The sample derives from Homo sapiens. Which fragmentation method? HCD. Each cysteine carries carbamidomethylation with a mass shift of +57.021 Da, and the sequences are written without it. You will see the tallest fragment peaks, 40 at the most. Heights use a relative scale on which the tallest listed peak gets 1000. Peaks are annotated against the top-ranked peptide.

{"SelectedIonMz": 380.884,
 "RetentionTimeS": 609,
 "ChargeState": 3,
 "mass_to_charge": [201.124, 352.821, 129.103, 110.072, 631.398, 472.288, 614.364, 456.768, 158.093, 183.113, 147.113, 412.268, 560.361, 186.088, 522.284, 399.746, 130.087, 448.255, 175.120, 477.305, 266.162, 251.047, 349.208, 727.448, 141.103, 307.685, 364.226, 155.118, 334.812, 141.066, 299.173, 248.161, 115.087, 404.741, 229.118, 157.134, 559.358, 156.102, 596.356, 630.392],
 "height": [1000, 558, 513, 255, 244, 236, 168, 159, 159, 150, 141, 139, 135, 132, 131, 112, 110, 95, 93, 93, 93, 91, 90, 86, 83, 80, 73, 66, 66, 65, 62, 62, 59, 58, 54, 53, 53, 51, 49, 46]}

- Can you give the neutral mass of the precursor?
  The value is 1139.630 Da, the product of (m/z − 1.00728) and 3.

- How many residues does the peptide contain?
  It has 10 residues.

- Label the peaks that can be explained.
  - 147.11: y1
- 248.16: y2
- 349.21: y3
- 477.31: y4
- 614.36: y5
- 307.69: y5(2+)
- 727.45: y6
- 364.23: y6(2+)
- 399.75: y7(2+)
- 456.77: y8(2+)
- 229.12: b2
- 129.10: y1-H2O
- 130.09: y1-NH3
- 596.36: y5-H2O
- 299.17: y5-NH3(2+)
- 448.26: y8-NH3(2+)
- 201.12: a2
- 158.09: int. NA-CO
- 186.09: int. NA
- 266.16: int. HK
- 110.07: immonium H

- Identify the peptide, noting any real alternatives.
  DLNALHKTTK
Match confidence: 99%
Competing matches: n/a

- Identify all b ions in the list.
  b2.

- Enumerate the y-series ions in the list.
  y1, y2, y3, y4, y5, y6, y7 and y8.

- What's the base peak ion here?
  m/z 201.124 is identified as a2, representing the first 2 residues (DL), charge 1+, minus CO.

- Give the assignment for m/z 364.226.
  What appears at m/z 364.226 is y6(2+), namely the last 6 residues (LHKTTK), charge 2+.